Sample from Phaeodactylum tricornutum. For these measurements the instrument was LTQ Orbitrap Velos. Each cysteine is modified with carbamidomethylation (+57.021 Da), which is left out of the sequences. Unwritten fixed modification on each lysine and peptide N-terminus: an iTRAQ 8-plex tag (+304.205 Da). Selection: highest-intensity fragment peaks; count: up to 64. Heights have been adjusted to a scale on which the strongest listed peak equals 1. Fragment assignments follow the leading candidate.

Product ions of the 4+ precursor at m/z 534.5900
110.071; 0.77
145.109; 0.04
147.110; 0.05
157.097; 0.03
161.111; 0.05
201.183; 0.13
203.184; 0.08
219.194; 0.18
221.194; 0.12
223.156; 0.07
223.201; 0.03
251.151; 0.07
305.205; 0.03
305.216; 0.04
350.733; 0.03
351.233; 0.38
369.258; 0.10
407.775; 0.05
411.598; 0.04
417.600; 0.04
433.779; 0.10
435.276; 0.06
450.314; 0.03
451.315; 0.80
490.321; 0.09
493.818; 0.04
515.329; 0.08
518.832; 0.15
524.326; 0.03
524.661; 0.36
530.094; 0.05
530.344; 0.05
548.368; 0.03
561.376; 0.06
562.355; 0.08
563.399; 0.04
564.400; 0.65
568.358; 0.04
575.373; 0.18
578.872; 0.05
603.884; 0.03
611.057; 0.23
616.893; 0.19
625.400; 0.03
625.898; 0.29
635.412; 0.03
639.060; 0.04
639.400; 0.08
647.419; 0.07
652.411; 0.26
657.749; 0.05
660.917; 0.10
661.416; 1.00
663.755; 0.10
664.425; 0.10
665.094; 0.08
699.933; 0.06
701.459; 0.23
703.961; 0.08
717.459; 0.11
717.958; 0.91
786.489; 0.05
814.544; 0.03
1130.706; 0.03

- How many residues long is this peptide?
  Residue count: 11.

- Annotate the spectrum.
  b(7)++ 661.42; b(8)++ 717.96; y(1) 451.32; H immonium 110.07; y(2) 564.40; y(3)++ 351.23; b(9)+++ 524.66; b(6)++ 625.90; b(7)-H2O++ 652.41; y(3) 701.46; b(6)-H2O++ 616.89; b(5)++ 575.37; b(4)++ 518.83; b(2)++ 433.78; b(1)++ 369.26; b(3)++ 490.32; b(10)+++ 562.36; internal LH-CO 223.16; internal LH 251.15; internal ALHI 435.28; y(10)++ 699.93; y(8)++ 578.87; precursor-NH3++++ 530.34; y(4)++ 407.78; b(9)++ 786.49; precursor-H2O++++ 530.09; y(6)++ 493.82; whole tag 305.22; y(4) 814.54; y(9)++ 635.41

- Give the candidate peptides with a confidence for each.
  KELGITALHIK 90%

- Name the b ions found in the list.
  b1, b2, b3, b4, b5, b6, b7, b8, b9 and b10.